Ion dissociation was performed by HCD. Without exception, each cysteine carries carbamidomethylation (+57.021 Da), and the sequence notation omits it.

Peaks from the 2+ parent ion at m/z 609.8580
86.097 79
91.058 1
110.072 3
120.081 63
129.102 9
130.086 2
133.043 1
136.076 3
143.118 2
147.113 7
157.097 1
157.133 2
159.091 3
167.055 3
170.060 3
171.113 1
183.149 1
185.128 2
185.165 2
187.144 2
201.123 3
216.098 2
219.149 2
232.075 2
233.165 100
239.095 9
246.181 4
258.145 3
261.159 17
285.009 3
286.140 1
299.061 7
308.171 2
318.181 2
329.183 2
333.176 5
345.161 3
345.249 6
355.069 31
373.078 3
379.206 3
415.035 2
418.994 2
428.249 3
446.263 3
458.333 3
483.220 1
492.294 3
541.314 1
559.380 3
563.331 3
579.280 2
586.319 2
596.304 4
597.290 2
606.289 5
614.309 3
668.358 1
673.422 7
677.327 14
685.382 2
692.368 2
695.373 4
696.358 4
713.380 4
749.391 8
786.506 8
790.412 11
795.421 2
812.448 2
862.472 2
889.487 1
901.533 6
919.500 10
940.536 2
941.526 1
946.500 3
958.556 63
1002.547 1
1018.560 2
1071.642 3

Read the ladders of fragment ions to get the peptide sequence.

Precursor m/z 609.8580, charge 2+, neutral mass 1217.701 Da.

y ladder, read from the C-terminal end, beginning with water plus a proton (19.018):
y1 147.113: +128.095 = K
y2 246.181: +99.068 = V
y3 345.249: +99.068 = V
y4 458.333: +113.084 = L/I
y5 559.380: +101.047 = T
y6 673.422: +114.042 = N
y7 786.506: +113.084 = L/I
y8 901.533: +115.027 = tentatively D
y9 958.556: +57.023 = G
y10 1071.642: +113.086 = L/I
What remains between the final y ion and the whole peptide (MH+)? 147.07 = F

b ions, from the N-terminus, starting at a proton (1.007):
b2 261.159: +260.152 = perhaps F + L/I (order unknown)
b3 318.181: +57.022 = G

These singly charged ions give only part of the sequence: FLG<115.027>LNTLVVK. Any L could be I.

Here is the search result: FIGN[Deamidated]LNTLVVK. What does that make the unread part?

N[Deamidated] accounts for the 115.027 gap (calc. 115.027).
The peptide's calculated mass is 1217.702 Da.

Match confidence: 0.99
Labelled peaks: 233.165 a2, 86.097 Imm-L/I, 120.081 Imm-F, 958.556 y9, 261.159 b2, 129.102 y1-18, 786.506 y7, 147.113 y1, 673.422 y6, 901.533 y8, 345.249 y3, 246.181 y2, 1071.642 y10, 428.249 internal-NTLV, 559.380 y5, 458.333 y4, 130.086 y1-17, 329.183 internal-LNT, 318.181 b3, 216.098 internal-NT, 143.118 internal-IG-28, 940.536 y9-18, 941.526 y9-17, 286.140 internal-IGN[Deamidated], 171.113 internal-IG